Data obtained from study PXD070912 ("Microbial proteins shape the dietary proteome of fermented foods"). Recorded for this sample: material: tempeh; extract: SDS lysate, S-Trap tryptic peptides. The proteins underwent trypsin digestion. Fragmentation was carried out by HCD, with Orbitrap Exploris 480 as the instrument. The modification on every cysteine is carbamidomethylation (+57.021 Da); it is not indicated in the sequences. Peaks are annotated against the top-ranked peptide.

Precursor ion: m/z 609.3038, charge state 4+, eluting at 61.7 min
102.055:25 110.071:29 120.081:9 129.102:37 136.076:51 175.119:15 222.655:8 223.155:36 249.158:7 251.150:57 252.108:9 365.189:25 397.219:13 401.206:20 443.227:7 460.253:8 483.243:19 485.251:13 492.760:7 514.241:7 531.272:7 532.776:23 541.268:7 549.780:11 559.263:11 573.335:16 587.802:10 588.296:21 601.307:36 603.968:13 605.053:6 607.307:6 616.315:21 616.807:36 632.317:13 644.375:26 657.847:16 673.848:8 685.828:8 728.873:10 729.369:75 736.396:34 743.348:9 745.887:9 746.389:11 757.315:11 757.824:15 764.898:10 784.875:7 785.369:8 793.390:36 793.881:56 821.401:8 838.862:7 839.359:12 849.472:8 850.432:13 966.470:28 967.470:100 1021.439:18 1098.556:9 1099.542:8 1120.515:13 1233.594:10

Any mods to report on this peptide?
Yes. On the peptide: deamidation on N14.

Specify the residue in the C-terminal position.
It is arginine (R).

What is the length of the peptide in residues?
Residues: 20.

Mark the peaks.
y1 175.12, y3^2+ 222.66, y6^2+ 397.22, y8^2+ 483.24, y9^2+ 532.78, y10^2+ 601.31, y10^3+ 401.21, y11^2+ 657.85, y13^2+ 764.90, b4 559.26, b6 743.35, b8 1021.44, b9 1120.52, b10 1233.59, b11^2+ 685.83, a4 531.27, precursor-17^4+ 605.05, imm E 102.06, imm H 110.07, imm Y 136.08

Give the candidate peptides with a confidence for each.
1) RIECPSYDVIHVGN(+0.98)GYEIRR (0.95)

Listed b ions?
b4, b6, b8, b9, b10 and b11.

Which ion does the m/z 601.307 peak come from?
m/z: 601.307 | Ion: y10^2+ | Description: the last 10 residues (HVGNGYEIRR), charge 2+

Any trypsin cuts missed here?
2, namely after R1 and R19.

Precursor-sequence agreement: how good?
By calculation the m/z is 609.3038, which means an error of +0.1 ppm.